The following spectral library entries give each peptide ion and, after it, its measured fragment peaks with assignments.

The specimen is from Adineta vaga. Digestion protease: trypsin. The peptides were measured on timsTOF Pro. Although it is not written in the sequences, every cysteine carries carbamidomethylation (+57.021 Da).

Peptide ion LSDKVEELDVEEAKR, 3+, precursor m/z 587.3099
225.123	37	?
242.152	48	?
244.128	30	?
317.674	34	?
326.173	36	?
374.250	42	y(3)
410.200	57	?
424.228	41	?
428.149	36	?
444.243	26	b(4)
471.246	29	internal VEEL
473.183	33	?
485.284	30	y(4)-H2O
497.193	32	?
497.722	26	?
503.295	180	y(4)
504.278	209	?
505.742	28	?
513.257	36	?
515.259	100	b(9)^2
521.261	174	?
526.309	29	?
526.766	26	?
527.744	35	?
529.794	80	?
541.265	44	?
543.313	63	b(5)
544.307	30	?
544.323	54	?
545.784	26	?
549.615	64	y(14)^3
550.283	36	?
552.940	29	?
556.755	47	?
559.278	39	?
564.758	103	?
565.247	34	?
569.279	74	?
573.283	33	?
579.787	26	?
580.276	26	?
581.308	85	parent-H2O^3
589.255	27	?
601.277	34	?
614.325	37	y(5)-H2O
617.364	155	?
620.288	28	?
621.282	26	?
630.993	30	?
632.336	617	y(5)
632.820	30	?
640.834	31	?
654.365	32	?
655.366	38	?
672.359	61	b(6)
688.312	81	?
693.877	28	?
713.360	70	?
716.320	35	?
723.892	30	?
731.398	386	y(6)
751.413	44	?
755.373	32	?
768.407	26	?
780.945	30	?
783.386	30	b(7)-H2O
788.337	41	?
801.399	211	b(7)
805.358	54	?
814.915	78	y(14)-H2O^2
828.428	34	y(7)-H2O
829.398	71	y(7)-NH3
834.440	40	?
846.435	503	y(7)
847.459	46	?
857.422	31	?
914.488	42	b(8)
916.432	196	?
916.474	59	?
931.381	39	?
933.465	999	?
959.512	104	y(8)
1029.493	58	?
1029.522	156	b(9)
1044.512	248	?
1061.515	48	?
1088.586	30	?
1122.530	34	?
1173.523	156	?
1217.605	90	y(10)
1217.613	36	?
1316.668	30	y(11)
1316.682	131	?
1559.786	102	y(13)
1627.805	87	?
1645.810	86	?
1646.830	109	y(14)
1656.794	64	?
1759.908	396	parent
2930.300	71	?
Estimated probability: 0.99